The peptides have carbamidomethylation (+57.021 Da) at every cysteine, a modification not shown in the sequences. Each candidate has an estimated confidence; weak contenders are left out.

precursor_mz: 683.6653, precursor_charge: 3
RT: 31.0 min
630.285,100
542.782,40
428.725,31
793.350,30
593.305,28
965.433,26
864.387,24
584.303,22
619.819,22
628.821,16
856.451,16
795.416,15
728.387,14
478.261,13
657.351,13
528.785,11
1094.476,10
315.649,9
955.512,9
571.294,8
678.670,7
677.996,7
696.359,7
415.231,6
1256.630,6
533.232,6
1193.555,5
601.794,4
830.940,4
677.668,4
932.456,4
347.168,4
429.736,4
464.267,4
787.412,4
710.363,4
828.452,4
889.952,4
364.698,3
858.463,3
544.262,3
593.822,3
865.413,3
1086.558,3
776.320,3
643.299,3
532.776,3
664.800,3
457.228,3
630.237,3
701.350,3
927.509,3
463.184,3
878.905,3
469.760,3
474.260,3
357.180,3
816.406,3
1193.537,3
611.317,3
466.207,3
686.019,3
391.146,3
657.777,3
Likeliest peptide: RYH[+15.9949]ALAQVETAYPADGDR
Assignment confidence: leaning
Measured neutral mass: 2047.974 Da
Peak labels:
630.285,100 <y6>
542.782,40 <b9++>
428.725,31 <b7++>
793.350,30 <y7>
593.305,28 <b10++>
965.433,26 <y9>
864.387,24 <y8>
584.303,22 <b10-H2O++>
619.819,22 <b11-H2O++>
628.821,16 <b11++>
856.451,16 <b7>
795.416,15 <unassigned>
728.387,14 <b6>
478.261,13 <b8++>
657.351,13 <b5>
528.785,11 <unassigned>
1094.476,10 <y10>
315.649,9 <y6++>
955.512,9 <b8>
571.294,8 <unassigned>
678.670,7 <unassigned>
677.996,7 <prec-NH3+++>
696.359,7 <unassigned>
415.231,6 <unassigned>
1256.630,6 <b11>
533.232,6 <y5>
1193.555,5 <unassigned>
601.794,4 <unassigned>
830.940,4 <unassigned>
677.668,4 <prec-H2O+++>
932.456,4 <unassigned>
347.168,4 <y3>
429.736,4 <unassigned>
464.267,4 <unassigned>
787.412,4 <unassigned>
710.363,4 <b12++>
828.452,4 <a7>
889.952,4 <unassigned>
364.698,3 <b6++>
858.463,3 <unassigned>
544.262,3 <b4>
593.822,3 <unassigned>
865.413,3 <y16++>
1086.558,3 <unassigned>
776.320,3 <y7-NH3>
643.299,3 <unassigned>
532.776,3 <unassigned>
664.800,3 <unassigned>
457.228,3 <unassigned>
630.237,3 <unassigned>
701.350,3 <b12-H2O++>
927.509,3 <unassigned>
463.184,3 <unassigned>
878.905,3 <unassigned>
469.760,3 <unassigned>
474.260,3 <unassigned>
357.180,3 <internal QVE>
816.406,3 <unassigned>
1193.537,3 <y11>
611.317,3 <unassigned>
466.207,3 <unassigned>
686.019,3 <unassigned>
391.146,3 <unassigned>
657.777,3 <unassigned>

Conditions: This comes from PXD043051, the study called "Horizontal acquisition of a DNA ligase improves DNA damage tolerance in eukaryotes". This one is from Adineta vaga. Proteolysis was carried out with trypsin. MS instrument: timsTOF Pro.